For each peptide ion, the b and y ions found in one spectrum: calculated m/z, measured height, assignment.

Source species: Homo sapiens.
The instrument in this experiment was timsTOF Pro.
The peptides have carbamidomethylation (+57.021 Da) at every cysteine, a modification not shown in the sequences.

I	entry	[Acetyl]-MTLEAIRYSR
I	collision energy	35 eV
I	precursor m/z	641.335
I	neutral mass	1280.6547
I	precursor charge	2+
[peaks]
- 581.315 | 18 y4;
- 694.399 | 100 y5;
- 765.437 | 25 y6;
- 894.479 | 23 y7;
- 1107.550 | 22 b9
$$$$

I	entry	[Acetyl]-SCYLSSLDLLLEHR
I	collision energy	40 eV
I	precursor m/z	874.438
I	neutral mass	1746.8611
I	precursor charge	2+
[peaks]
- 290.081 | 86 b2;
- 312.178 | 60 y2;
- 441.220 | 67 y3;
- 453.144 | 62 b3;
- 554.305 | 67 y4;
- 566.228 | 69 b4;
- 653.260 | 64 b5;
- 667.389 | 26 y5;
- 740.292 | 63 b6;
- 780.473 | 68 y6;
- 895.500 | 57 y7;
- 968.403 | 58 b8;
- 1008.584 | 100 y8;
- 1081.487 | 13 b9;
- 1095.616 | 50 y9;
- 1182.648 | 27 y10;
- 1295.732 | 76 y11;
- 1458.795 | 46 y12
$$$$

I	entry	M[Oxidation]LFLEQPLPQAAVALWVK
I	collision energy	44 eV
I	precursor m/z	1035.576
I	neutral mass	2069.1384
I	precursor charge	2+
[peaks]
- 246.181 | 60 y2;
- 261.127 | 40 b2;
- 408.195 | 38 b3;
- 432.261 | 79 y3;
- 521.279 | 67 b4;
- 545.345 | 38 y4;
- 616.382 | 21 y5;
- 650.322 | 100 b5;
- 715.450 | 8 y6;
- 778.380 | 86 b6;
- 786.487 | 25 y7;
- 857.524 | 54 y8;
- 988.517 | 40 b8;
- 1082.636 | 35 y10;
- 1195.720 | 29 y11;
- 1292.772 | 16 y12;
- 1420.831 | 31 y13;
- 1454.771 | 31 b13;
- 1662.958 | 22 y15
$$$$